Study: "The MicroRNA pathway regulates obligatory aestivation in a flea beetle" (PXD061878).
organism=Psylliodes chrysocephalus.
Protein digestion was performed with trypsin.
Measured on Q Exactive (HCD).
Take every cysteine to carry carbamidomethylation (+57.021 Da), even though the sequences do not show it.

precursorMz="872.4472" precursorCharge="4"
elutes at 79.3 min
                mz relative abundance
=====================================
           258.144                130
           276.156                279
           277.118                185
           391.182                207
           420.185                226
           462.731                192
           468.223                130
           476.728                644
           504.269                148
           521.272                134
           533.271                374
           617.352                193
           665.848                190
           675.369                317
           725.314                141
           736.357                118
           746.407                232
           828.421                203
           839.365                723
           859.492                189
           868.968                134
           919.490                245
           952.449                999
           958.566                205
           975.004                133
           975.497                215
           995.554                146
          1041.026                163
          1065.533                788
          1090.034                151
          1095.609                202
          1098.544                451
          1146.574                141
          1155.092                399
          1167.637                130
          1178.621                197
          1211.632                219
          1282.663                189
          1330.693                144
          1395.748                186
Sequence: NSAHSDINLLILDDQTNNLLDTAHQILLDEK (confidence 0.99)
Calculated monoisotopic mass: 3485.7638 Da | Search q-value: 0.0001 | From protein: Glucosylceramidase (PSYICH_LOCUS5374, A0A9P0CJM0) | Taxon: Psylliodes chrysocephalus | Observed mass: 3485.760 Da
Peak assignments:
- b9+, 952.449
- b10+, 1065.533
- b8+, 839.365
- b9++, 476.728
- y19++, 1098.544
- y20++, 1155.092
- b10++, 533.271
- y2+, 276.156
- y16++, 919.490
- y13-NH3++, 746.407
- b8++, 420.185
- y21++, 1211.632
- y17-NH3++ isotope, 975.497
- y3+, 391.182
- b11+, 1178.621
- y5+, 617.352
- y11+, 1282.663
- y12+, 1395.748
- y18++, 1041.026
- y19-NH3++, 1090.034
- y4+, 504.269
- y8+, 995.554
- b7+, 725.314
- y20-NH3++, 1146.574
- y15++, 868.968
- y17-NH3++, 975.004
- y2-H2O+, 258.144
- y10+, 1167.637